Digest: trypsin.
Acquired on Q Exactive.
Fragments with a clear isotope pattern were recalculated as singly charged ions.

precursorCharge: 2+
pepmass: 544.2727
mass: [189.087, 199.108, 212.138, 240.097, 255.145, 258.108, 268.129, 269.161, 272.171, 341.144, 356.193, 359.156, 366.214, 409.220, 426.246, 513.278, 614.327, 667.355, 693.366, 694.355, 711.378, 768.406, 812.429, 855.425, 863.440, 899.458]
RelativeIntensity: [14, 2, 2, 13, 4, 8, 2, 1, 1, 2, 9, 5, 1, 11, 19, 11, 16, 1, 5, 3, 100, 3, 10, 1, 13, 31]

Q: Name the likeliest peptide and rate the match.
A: STSTPTSPGPR (confidence 99%)

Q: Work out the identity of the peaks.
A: 711.378: y7, 899.458: y9, 426.246: y4, 614.327: y6, 189.087: b2, 409.220: y4-NH3, 513.278: y5, 812.429: y8, 356.193: y7 2+, 258.108: b3-H2O, 359.156: b4-H2O, 693.366: y7-H2O, 255.145: y2-NH3, 694.355: y7-NH3, 199.108: internal TP, 272.171: y2